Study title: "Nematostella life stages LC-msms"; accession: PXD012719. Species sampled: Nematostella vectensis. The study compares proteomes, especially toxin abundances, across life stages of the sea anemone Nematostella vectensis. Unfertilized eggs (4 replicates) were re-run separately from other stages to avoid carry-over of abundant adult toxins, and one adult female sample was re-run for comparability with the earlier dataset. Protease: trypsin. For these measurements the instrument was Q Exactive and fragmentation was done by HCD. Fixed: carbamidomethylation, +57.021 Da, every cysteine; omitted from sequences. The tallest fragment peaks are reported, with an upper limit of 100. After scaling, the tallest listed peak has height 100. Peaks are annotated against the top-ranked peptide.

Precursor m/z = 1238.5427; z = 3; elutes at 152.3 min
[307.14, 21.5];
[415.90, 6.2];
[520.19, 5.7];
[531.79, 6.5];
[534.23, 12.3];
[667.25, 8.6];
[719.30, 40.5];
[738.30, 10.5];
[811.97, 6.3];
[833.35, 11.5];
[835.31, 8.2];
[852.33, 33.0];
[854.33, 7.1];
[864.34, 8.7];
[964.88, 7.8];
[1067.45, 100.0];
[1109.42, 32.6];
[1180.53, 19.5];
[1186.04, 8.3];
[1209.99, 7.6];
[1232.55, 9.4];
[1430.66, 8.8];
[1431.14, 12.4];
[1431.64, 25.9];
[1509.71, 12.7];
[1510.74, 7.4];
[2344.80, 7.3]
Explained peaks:
y(2) 307.14
y(6) 719.30
y(7) 833.35
y(9) 1067.45
y(9)(2+) 534.23
y(10) 1180.53
y(24)(2+) 1431.64
b(5) 667.25
b(6) 738.30
b(7) 852.33
b(9) 1109.42
b(7)-17 835.31
PFCD internal 520.19
Match: FPFCDANPCPM(ox)DQFEAYVNTIIPHNPAEDCK
Chance of being right: 0.90
Chemical formula: C162H233N41O52S4; Observed mass: 3712.606 Da